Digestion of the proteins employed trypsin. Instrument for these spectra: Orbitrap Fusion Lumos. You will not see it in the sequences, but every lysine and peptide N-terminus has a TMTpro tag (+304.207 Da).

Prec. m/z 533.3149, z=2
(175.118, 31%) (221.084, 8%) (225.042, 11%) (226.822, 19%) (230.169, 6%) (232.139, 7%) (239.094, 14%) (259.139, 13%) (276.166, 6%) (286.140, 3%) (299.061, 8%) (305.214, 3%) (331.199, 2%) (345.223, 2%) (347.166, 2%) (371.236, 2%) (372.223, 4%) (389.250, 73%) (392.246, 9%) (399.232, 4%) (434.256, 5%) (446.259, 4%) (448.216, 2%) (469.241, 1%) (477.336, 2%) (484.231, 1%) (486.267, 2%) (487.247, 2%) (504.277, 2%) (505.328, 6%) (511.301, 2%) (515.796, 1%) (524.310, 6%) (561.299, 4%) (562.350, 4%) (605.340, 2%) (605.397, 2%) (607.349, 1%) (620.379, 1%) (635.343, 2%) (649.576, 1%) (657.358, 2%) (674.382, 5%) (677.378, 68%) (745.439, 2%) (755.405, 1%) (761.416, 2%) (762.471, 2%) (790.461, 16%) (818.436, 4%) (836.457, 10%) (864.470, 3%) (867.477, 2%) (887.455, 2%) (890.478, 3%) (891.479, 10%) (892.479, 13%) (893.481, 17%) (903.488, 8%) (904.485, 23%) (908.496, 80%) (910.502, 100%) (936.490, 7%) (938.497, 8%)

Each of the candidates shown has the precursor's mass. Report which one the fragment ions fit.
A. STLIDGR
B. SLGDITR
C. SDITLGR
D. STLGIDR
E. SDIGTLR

Answer: B (SLGDITR).

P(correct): 99%
Fragment annotation: 175.118 [y1]; 259.139 [y2-NH3]; 276.166 [y2]; 286.140 [int. LGD]; 305.214 [tag ion]; 371.236 [y3-H2O]; 372.223 [y3-NH3]; 389.250 [y3]; 392.246 [b1]; 477.336 [a2]; 486.267 [y4-H2O]; 487.247 [y4-NH3]; 504.277 [y4]; 505.328 [b2]; 524.310 [parent-H2O 2+]; 561.299 [y5]; 562.350 [b3]; 657.358 [y6-NH3]; 674.382 [y6]; 677.378 [b4]; 762.471 [a5]; 790.461 [b5]